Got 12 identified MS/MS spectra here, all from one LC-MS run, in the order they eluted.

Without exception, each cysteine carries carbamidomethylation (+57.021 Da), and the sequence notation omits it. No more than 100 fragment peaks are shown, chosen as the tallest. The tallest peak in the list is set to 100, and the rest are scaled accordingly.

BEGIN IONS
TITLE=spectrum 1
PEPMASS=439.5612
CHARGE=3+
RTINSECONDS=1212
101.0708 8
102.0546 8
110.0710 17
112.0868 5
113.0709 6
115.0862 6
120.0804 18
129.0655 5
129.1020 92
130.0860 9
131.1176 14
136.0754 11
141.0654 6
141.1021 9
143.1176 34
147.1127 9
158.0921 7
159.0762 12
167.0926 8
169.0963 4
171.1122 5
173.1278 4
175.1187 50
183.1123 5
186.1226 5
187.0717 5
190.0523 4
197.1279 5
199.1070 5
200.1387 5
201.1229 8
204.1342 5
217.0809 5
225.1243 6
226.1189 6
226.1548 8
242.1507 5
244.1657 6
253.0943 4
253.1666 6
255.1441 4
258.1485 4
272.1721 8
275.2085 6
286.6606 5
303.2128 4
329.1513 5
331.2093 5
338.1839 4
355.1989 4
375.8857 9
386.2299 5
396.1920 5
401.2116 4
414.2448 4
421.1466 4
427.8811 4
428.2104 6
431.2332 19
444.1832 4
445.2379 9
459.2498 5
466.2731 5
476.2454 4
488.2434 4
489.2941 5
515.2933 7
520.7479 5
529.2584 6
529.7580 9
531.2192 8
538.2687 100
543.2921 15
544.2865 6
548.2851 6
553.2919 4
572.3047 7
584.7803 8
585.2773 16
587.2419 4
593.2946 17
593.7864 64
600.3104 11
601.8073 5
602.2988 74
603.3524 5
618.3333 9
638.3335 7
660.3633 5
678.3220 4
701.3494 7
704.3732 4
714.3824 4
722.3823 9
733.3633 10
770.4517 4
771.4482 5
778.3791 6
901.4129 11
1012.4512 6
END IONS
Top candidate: LQGERDEWKR [near certain, 99%]
Formula: C56H89N19O18
Source protein: Envoplakin (Evpl, Q9D952)
Protein's organism: Mus musculus
Measured neutral mass: 1315.662 Da
Labelled peaks: 538.2687 (y(8)^2+), 602.2988 (y(9)^2+), 593.7864 (y(9)-17^2+), 175.1187 (y(1)), 593.2946 (y(9)-18^2+), 733.3633 (y(5)), 445.2379 (y(6)^2+), 529.7580 (y(8)-17^2+), 618.3333 (y(4)), 102.0546 (imm. E), 101.0708 (imm. Q), 158.0921 (y(1)-17), 428.2104 (b(4)), 529.2584 (y(8)-18^2+), 225.1243 (b(2)-17), 112.0868 (imm. R-17), 489.2941 (y(3)), 242.1507 (b(2)), 303.2128 (y(2))

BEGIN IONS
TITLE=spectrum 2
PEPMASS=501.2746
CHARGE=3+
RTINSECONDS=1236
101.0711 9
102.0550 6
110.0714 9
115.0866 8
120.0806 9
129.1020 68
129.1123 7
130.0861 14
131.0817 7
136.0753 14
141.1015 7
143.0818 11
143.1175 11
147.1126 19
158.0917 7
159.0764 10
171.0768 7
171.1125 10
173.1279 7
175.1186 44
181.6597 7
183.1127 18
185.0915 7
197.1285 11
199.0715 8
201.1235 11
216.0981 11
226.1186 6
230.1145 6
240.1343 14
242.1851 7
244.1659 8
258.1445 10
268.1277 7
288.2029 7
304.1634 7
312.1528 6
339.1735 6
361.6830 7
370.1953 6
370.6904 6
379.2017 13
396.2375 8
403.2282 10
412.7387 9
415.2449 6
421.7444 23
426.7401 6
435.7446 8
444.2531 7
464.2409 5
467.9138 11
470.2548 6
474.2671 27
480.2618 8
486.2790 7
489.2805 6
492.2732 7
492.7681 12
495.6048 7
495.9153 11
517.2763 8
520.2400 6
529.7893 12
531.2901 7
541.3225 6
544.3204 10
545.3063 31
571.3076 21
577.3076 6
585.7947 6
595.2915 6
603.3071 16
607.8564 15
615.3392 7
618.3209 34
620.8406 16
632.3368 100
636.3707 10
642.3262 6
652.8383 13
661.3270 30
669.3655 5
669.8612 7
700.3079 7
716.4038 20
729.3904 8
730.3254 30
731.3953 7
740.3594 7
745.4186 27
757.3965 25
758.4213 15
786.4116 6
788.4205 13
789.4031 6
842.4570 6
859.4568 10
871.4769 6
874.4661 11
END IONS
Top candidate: RKQQSEISAAVER [near certain, 99%]
Formula: C61H108N22O22
Source protein: Protein PRRC2C (Prrc2c, Q3TLH4)
Protein's organism: Mus musculus
Measured neutral mass: 1500.802 Da
Labelled peaks: 632.3368 (y(6)), 175.1186 (y(1)), 545.3063 (y(5)), 474.2671 (y(4)), 745.4186 (y(7)), 757.3965 (b(6)), 379.2017 (b(6)^2+), 874.4661 (y(8)), 403.2282 (y(3)), 101.0711 (imm. Q), 435.7446 (b(7)^2+), 396.2375 (b(3)-17), 304.1634 (y(2)), 129.1123 (a(1)), 158.0917 (y(1)-17), 740.3594 (b(6)-17), 495.6048 (prec-17^3+), 426.7401 (b(7)-18^2+), 541.3225 (b(4)), 102.0550 (imm. E), 230.1145 (int SAA), 370.6904 (b(6)-17^2+), 470.2548 (b(8)-18^2+), 370.1953 (b(6)-18^2+)

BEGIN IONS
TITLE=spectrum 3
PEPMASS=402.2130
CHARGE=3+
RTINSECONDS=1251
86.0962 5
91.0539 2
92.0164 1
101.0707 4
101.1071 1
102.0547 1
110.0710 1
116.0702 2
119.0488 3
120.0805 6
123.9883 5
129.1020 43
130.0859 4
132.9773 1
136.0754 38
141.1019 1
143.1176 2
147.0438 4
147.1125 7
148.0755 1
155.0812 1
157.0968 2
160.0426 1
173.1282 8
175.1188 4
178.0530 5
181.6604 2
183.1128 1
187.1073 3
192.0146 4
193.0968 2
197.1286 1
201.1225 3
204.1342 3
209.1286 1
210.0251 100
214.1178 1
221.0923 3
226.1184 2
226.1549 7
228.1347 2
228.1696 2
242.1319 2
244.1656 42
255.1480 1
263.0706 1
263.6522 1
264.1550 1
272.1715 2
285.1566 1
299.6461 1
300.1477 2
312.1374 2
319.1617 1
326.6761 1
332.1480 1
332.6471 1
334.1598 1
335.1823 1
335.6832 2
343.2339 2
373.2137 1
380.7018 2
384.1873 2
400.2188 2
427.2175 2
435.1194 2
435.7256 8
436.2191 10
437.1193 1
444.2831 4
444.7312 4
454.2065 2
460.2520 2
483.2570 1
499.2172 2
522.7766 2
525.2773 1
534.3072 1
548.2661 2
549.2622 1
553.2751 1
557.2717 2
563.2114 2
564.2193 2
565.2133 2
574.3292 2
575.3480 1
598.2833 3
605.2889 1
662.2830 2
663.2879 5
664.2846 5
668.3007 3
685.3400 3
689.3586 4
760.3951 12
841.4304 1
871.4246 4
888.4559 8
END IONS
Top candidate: VKGDM[Oxidation]DVTVPK [very likely, 90%]
Formula: C51H89N13O18S
Source protein: AHNAK nucleoprotein (Ahnak, E9Q616)
Protein's organism: Mus musculus
Measured neutral mass: 1203.617 Da
Labelled peaks: 129.1020 (y(1)-18), 244.1656 (y(2)), 226.1549 (y(2)-18), 147.1125 (y(1)), 444.2831 (y(4)), 130.0859 (y(1)-17), 598.2833 (b(6)-64), 400.2188 (b(4)), 662.2830 (b(6)), 228.1696 (b(2)), 343.2339 (y(3)), 553.2751 (y(10)^2+), 101.1071 (imm. K), 483.2570 (b(5)-64)

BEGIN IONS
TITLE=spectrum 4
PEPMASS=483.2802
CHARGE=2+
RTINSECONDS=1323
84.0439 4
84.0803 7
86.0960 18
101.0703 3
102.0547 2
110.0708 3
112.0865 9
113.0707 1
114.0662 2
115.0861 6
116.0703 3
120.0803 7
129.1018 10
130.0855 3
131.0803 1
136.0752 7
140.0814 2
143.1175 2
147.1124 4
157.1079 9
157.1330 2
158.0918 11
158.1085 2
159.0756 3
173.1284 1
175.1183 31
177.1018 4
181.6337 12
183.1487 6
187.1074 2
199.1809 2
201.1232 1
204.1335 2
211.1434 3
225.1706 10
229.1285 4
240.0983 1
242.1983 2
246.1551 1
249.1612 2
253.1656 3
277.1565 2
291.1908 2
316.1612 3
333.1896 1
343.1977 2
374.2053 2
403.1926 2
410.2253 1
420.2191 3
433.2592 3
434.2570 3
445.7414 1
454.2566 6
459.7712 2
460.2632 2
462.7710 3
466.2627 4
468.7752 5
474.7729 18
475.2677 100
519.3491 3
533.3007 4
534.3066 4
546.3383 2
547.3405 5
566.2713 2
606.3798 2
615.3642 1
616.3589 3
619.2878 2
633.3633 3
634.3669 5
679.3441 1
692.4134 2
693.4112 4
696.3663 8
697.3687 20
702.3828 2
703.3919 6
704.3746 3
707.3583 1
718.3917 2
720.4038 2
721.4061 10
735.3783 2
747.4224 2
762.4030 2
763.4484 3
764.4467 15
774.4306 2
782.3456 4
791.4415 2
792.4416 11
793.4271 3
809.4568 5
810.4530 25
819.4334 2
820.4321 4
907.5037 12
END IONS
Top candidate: RIYLSSAR [near certain, 99%]
Formula: C42H72N14O12
Source protein: Mitogen-activated protein kinase kinase kinase 1 (Map3k1, P53349)
Protein's organism: Mus musculus
Measured neutral mass: 964.546 Da
Labelled peaks: 175.1183 (y(1)), 86.0960 (imm. L/I), 474.7729 (prec-17^2+), 158.0918 (y(1)-17), 157.1079 (y(1)-18), 112.0865 (imm. R-17), 696.3663 (y(6)), 136.0752 (imm. Y), 809.4568 (y(7)), 229.1285 (y(2)-17), 533.3007 (y(5)), 633.3633 (b(5)), 316.1612 (y(3)-17), 763.4484 (a(7)), 433.2592 (b(3)), 420.2191 (y(4)), 253.1656 (b(2)-17), 546.3383 (b(4)), 720.4038 (b(6)), 791.4415 (b(7)), 242.1983 (a(2)), 403.1926 (y(4)-17), 702.3828 (b(6)-18), 333.1896 (y(3)), 679.3441 (y(6)-17), 246.1551 (y(2)), 615.3642 (b(5)-18)

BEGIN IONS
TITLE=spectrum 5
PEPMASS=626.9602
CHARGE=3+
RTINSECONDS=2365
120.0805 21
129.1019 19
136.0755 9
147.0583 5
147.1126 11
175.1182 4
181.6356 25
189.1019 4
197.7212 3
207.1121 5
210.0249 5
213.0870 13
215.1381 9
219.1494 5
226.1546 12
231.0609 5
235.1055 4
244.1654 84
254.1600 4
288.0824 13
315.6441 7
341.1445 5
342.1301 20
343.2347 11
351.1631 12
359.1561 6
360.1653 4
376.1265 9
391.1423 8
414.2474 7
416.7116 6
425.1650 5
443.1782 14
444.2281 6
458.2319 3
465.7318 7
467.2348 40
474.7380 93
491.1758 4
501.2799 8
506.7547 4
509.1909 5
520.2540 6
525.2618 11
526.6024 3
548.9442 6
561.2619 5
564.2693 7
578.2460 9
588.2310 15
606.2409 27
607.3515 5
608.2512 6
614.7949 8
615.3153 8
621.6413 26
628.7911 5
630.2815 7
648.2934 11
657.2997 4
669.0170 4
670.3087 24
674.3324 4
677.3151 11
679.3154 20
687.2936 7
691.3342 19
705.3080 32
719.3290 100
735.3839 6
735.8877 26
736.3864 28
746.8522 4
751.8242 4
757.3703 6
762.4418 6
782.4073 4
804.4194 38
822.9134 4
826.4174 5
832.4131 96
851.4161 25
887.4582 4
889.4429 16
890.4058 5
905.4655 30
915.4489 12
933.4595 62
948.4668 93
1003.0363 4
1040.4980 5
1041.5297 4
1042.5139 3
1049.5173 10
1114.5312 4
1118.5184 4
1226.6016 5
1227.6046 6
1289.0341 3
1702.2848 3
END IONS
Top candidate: DDGVFVQEVM[Oxidation]QNSPAAR [very likely, 90%]
Formula: C78H123N23O29S
Source protein: AHNAK nucleoprotein (Ahnak, E9Q616)
Protein's organism: Mus musculus
Measured neutral mass: 1877.859 Da
Labelled peaks: 120.0805 (imm. F), 288.0824 (b(3)), 614.7949 (y(11)-18^2+), 615.3153 (y(6)), 501.2799 (y(5)), 414.2474 (y(4)), 890.4058 (b(8)), 231.0609 (b(2)), 826.4174 (y(8)-64), 746.8522 (y(13)^2+), 175.1182 (y(1)), 1118.5184 (y(10))

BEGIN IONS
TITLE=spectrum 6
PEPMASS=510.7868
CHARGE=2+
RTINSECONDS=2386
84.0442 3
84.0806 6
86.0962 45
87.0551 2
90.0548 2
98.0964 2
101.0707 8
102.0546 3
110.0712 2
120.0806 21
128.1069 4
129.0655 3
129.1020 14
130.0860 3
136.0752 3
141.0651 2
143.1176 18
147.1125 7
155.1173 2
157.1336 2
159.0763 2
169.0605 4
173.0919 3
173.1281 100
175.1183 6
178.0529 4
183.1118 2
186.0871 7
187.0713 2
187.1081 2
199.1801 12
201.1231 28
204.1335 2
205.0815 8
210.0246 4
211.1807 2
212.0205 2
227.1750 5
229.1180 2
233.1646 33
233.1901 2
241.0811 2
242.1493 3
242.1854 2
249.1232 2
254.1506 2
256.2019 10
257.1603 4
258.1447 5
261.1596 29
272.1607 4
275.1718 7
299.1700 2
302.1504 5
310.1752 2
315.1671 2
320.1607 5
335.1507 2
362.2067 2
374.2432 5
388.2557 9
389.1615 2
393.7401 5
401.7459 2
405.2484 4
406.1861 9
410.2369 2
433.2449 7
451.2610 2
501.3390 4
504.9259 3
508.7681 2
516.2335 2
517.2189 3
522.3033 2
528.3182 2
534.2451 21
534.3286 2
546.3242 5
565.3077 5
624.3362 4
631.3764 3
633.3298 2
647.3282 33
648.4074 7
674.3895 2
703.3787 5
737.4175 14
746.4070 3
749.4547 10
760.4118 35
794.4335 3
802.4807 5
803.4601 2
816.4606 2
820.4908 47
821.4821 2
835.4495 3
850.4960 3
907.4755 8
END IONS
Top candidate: LFIIQACR [near certain, 98%]
Formula: C46H77N13O11S
Measured neutral mass: 1019.559 Da
Labelled peaks: 86.0962 (imm. L/I), 760.4118 (y(6)), 647.3282 (y(5)), 233.1646 (a(2)), 261.1596 (b(2)), 120.0806 (imm. F), 534.2451 (y(4)), 406.1861 (y(3)), 101.0707 (imm. Q), 907.4755 (y(7)), 175.1183 (y(1)), 374.2432 (b(3)), 84.0442 (imm. Q-17), 517.2189 (y(4)-17), 516.2335 (y(4)-18), 335.1507 (y(2)), 389.1615 (y(3)-17)

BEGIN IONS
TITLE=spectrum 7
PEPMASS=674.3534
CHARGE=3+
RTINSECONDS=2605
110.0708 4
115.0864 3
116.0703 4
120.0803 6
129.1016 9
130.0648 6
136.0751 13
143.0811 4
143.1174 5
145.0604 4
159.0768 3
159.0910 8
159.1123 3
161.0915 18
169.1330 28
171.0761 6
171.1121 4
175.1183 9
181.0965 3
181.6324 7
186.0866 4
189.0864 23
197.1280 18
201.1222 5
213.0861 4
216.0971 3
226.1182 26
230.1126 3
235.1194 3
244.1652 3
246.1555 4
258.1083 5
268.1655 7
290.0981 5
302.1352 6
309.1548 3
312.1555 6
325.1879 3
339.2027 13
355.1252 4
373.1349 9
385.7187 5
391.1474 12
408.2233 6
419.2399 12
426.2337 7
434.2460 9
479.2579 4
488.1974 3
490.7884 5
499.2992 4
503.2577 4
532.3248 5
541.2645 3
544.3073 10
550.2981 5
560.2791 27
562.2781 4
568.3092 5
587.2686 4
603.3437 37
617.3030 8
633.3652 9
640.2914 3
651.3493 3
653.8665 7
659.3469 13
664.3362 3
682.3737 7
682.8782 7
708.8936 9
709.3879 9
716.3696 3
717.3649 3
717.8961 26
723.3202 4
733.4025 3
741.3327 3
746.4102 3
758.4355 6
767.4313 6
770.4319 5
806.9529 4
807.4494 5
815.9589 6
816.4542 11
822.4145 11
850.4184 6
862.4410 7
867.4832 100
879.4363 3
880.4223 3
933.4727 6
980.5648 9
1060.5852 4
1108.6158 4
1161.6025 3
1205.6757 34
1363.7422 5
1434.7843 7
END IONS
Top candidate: TSSDPVAGTPQIPHTLPFR [near certain, 99%]
Formula: C90H141N25O28
Source protein: Receptor-interacting serine/threonine-protein kinase 3 (Ripk3, Q9QZL0)
Protein's organism: Mus musculus
Measured neutral mass: 2020.038 Da
Labelled peaks: 867.4832 (y(7)), 603.3437 (y(10)^2+), 1205.6757 (y(10)), 169.1330 (int PV-28), 226.1182 (int PQ), 717.8961 (y(13)^2+), 189.0864 (b(2)), 161.0915 (a(2)), 197.1280 (int PV), 339.2027 (int PQI), 391.1474 (b(4)), 419.2399 (y(3)), 816.4542 (y(15)^2+ isotope), 434.2460 (y(7)^2+), 373.1349 (b(4)-18), 709.3879 (y(13)-17^2+), 980.5648 (y(8)), 175.1183 (y(1)), 633.3652 (y(5)), 708.8936 (y(13)-18^2+), 268.1655 (int PVA), 426.2337 (int PVAGT), 682.8782 (y(12)^2+ isotope), 682.3737 (y(12)^2+), 1434.7843 (y(13)), 653.8665 (y(11)^2+), 815.9589 (y(15)^2+), 120.0803 (imm. F), 758.4355 (y(14)-18^2+), 171.0761 (b(2)-18), 312.1555 (int DPV), 767.4313 (y(14)^2+), 1363.7422 (y(12)), 143.1174 (int VA-28), 770.4319 (y(6)), 807.4494 (y(15)-17^2+), 290.0981 (int SSD), 258.1083 (b(3)-18), 385.7187 (y(6)^2+), 490.7884 (y(8)^2+), 532.3248 (y(4)), 806.9529 (y(15)-18^2+), 110.0708 (imm. H), 213.0861 (int DP), 1108.6158 (y(9)), 587.2686 (b(6)), 171.1121 (int VA), 325.1879 (int PVAG), 159.0768 (int GT), 488.1974 (b(5)), 640.2914 (b(7)-18), 235.1194 (int PH), 230.1126 (int AGT)
Apparently also in the isolation window: SVDLAEYAPNLR/2 at m/z 674.35, with 302.1352 (b(3)), 499.2992 (y(4)), 733.4025 (y(6)), 862.4410 (y(7)), 933.4727 (y(8))

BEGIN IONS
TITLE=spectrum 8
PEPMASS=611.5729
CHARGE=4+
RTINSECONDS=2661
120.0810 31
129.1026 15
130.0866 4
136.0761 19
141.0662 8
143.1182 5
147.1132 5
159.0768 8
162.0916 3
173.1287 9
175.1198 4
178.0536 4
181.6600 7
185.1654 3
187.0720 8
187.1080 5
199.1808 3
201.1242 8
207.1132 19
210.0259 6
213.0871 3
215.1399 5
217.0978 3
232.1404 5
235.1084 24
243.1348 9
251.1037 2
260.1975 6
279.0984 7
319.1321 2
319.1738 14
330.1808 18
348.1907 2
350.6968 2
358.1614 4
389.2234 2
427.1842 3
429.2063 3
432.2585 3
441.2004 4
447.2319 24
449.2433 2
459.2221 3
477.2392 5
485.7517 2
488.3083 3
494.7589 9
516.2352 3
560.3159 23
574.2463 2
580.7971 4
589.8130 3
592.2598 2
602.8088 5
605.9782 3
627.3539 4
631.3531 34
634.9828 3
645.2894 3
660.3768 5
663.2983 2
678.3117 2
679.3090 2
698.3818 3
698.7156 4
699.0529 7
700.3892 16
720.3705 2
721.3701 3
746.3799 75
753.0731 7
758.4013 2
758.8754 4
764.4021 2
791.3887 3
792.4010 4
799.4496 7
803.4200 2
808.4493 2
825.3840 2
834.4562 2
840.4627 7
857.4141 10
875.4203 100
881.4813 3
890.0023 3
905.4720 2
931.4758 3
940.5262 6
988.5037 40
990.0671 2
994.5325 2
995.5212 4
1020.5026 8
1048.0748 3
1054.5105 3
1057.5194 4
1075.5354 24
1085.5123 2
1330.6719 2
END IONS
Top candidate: GEYDVTVPRAEGEIKVPDVELK [near certain, 99%]
Formula: C108H175N27O37
Source protein: AHNAK nucleoprotein (Ahnak, E9Q616)
Protein's organism: Mus musculus
Measured neutral mass: 2442.262 Da
Labelled peaks: 136.0761 (imm. Y), 700.3892 (y(6)), 129.1026 (y(1)-18), 159.0768 (a(2)), 187.0720 (b(2)), 840.4627 (y(15)^2+), 753.0731 (y(20)^3+), 799.4496 (y(7)), 699.0529 (y(19)^3+ isotope), 260.1975 (y(2)), 940.5262 (y(17)^2+), 660.3768 (y(18)^3+), 147.1132 (y(1)), 627.3539 (y(17)^3+), 758.8754 (b(14)^2+), 698.7156 (y(19)^3+), 130.0866 (y(1)-17), 488.3083 (y(4)), 890.0023 (y(16)^2+), 881.4813 (y(16)-17^2+), 990.0671 (y(18)^2+), 350.6968 (y(6)^2+)
Apparently also in the isolation window: FSIEDALQSGR/2 at m/z 611.81, with 175.1198 (y(1)), 232.1404 (y(2)), 235.1084 (b(2)), 319.1738 (y(3)), 348.1907 (b(3)), 447.2319 (y(4)), 560.3159 (y(5)), 592.2598 (b(5)), 631.3531 (y(6)), 663.2983 (b(6)), 746.3799 (y(7)), 875.4203 (y(8)), 988.5037 (y(9)), 1075.5354 (y(10))

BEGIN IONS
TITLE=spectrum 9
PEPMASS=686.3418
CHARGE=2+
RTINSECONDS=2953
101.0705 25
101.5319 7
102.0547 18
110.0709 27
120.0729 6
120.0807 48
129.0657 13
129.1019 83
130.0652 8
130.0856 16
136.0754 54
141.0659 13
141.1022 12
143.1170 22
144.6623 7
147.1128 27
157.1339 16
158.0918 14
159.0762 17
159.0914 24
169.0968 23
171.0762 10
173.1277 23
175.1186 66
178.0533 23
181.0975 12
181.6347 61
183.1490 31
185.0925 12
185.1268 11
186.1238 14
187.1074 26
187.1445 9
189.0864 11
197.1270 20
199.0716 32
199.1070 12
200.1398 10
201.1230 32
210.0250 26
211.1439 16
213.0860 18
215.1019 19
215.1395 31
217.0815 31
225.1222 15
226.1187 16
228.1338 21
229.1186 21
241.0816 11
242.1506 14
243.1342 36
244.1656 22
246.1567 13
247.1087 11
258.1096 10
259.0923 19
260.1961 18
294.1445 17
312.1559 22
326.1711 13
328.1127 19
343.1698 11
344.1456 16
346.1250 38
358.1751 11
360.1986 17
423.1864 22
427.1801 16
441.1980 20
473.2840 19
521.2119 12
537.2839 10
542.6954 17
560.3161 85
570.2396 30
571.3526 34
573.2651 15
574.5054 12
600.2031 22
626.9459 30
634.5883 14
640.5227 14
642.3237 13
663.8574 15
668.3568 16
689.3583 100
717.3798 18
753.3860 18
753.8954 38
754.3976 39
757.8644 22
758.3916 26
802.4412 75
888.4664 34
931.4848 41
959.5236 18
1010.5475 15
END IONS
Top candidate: [Gln->pyro-Glu]-QLSEELESLNAR [near certain, 99%]
Formula: C57H94N16O23
Source protein: Filamin A-interacting protein 1-like (Filip1l, Q6P6L0)
Protein's organism: Mus musculus
Measured neutral mass: 1370.669 Da
Labelled peaks: 689.3583 (y(6)), 560.3161 (y(5)), 802.4412 (y(7)), 175.1186 (y(1)), 931.4848 (y(8)), 346.1250 (int SEE), 570.2396 (b(5)), 101.0705 (imm. Q), 423.1864 (b(4)-18), 312.1559 (b(3)), 197.1270 (a(2)), 441.1980 (b(4)), 328.1127 (int SEE-18), 473.2840 (y(4)), 102.0547 (imm. E), 360.1986 (y(3)), 294.1445 (b(3)-18), 225.1222 (b(2)), 158.0918 (y(1)-17), 246.1567 (y(2)), 343.1698 (y(3)-17)

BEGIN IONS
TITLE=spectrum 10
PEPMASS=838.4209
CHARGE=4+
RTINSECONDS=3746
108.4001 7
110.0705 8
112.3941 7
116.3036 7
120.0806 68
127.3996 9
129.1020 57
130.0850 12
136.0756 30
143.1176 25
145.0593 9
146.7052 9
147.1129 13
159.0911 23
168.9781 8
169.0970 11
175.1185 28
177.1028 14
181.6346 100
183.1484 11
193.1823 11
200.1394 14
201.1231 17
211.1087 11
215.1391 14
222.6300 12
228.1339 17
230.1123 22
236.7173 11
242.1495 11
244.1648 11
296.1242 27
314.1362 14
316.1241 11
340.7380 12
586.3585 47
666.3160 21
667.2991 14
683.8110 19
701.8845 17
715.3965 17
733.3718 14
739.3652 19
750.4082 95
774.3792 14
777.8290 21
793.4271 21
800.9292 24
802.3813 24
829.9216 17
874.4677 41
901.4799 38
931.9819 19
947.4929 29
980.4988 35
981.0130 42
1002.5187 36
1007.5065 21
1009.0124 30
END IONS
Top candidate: [Gln->pyro-Glu]-QLDPSRLPGINCGPDFTPSFANLGRPALSNR [very likely, 90%]
Formula: C146H228N44O45S
Source protein: Eukaryotic translation initiation factor 4 gamma 1 (Eif4g1, Q6NZJ6)
Protein's organism: Mus musculus
Measured neutral mass: 3349.654 Da
Labelled peaks: 750.4082 (y(14)^2+), 120.0806 (imm. F), 874.4677 (y(16)^2+), 980.4988 (y(18)^2+), 1009.0124 (y(19)^2+), 947.4929 (b(9)), 175.1185 (y(1)), 800.9292 (y(15)^2+), 802.3813 (b(15)^2+), 793.4271 (b(7)), 931.9819 (y(17)^2+), 701.8845 (y(13)^2+)

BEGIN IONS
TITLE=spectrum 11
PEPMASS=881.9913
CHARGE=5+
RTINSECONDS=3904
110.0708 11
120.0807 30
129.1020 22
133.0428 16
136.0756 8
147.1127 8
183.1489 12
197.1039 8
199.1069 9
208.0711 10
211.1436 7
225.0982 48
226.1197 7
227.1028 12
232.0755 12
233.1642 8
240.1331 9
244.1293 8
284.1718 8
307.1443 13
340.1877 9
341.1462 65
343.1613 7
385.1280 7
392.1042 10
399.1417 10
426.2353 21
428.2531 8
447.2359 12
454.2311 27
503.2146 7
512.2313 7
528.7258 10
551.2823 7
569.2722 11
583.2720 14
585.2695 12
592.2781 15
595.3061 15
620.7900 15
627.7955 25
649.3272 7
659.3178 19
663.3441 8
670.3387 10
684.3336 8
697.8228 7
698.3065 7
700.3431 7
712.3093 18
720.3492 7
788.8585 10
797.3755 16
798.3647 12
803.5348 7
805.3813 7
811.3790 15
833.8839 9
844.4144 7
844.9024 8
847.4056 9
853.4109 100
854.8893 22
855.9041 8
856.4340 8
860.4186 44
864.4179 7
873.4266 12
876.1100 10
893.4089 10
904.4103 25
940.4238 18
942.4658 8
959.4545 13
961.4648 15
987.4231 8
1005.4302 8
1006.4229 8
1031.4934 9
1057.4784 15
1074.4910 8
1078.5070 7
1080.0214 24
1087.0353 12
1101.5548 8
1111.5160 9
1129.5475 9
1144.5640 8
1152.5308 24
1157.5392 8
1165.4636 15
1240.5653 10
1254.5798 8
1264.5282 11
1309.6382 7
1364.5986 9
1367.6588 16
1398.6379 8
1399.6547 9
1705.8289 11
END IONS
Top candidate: AYHPQCFTCVVCACPLEGTSFIVDQANQPHCVPDYHK [very likely, 90%]
Formula: C191H281N53O58S5
Source protein: Zyxin (Zyx, Q62523)
Protein's organism: Mus musculus
Measured neutral mass: 4404.920 Da
Labelled peaks: 120.0807 (imm. F), 904.4103 (y(15)^2+), 1152.5308 (y(9)), 129.1020 (y(1)-18), 854.8893 (y(14)^2+), 659.3178 (y(5)), 133.0428 (imm. C(cam)), 797.3755 (y(13)^2+), 1165.4636 (b(9)), 447.2359 (y(3)), 110.0708 (imm. H), 1264.5282 (b(10)), 788.8585 (y(13)-17^2+), 284.1718 (y(2)), 147.1127 (y(1)), 987.4231 (b(8)-18), 1005.4302 (b(8)), 136.0756 (imm. Y), 503.2146 (b(8)^2+), 697.8228 (y(11)^2+)

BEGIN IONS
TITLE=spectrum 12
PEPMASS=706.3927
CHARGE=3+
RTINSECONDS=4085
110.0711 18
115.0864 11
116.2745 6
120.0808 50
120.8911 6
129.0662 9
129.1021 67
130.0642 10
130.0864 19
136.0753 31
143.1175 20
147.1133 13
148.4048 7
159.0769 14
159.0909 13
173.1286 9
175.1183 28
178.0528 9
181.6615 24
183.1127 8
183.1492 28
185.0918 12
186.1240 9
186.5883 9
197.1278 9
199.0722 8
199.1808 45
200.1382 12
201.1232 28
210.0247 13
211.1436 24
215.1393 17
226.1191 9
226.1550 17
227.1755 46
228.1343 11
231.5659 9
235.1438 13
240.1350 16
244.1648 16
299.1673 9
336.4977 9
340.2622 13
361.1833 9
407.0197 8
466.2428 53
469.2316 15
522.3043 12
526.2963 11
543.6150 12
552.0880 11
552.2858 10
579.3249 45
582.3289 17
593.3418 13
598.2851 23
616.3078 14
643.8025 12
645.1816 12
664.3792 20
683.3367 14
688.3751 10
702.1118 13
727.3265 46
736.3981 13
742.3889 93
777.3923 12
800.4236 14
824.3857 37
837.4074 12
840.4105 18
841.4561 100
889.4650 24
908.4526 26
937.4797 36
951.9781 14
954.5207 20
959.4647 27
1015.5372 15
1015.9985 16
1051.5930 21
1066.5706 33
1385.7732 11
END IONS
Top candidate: LLLPKQEDEPIVYLGSFR [near certain, 99%]
Formula: C99H157N23O28
Source protein: Inactive tyrosine-protein kinase PRAG1 (Prag1, Q571I4)
Protein's organism: Mus musculus
Measured neutral mass: 2116.156 Da
Labelled peaks: 841.4561 (y(7)), 742.3889 (y(6)), 466.2428 (y(4)), 120.0808 (imm. F), 227.1755 (b(2)), 727.3265 (int PKQEDE), 199.1808 (a(2)), 579.3249 (y(5)), 937.4797 (y(16)-17^2+), 1066.5706 (b(9)), 136.0753 (imm. Y), 175.1183 (y(1)), 889.4650 (y(15)^2+), 598.2851 (int PKQED), 1051.5930 (y(9)), 582.3289 (b(10)^2+), 340.2622 (b(3)), 526.2963 (y(9)^2+)

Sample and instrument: Source organism: Mus musculus. The enzyme used for digestion was trypsin. The fragmentation method was HCD, and the measurements were made on Orbitrap Eclipse.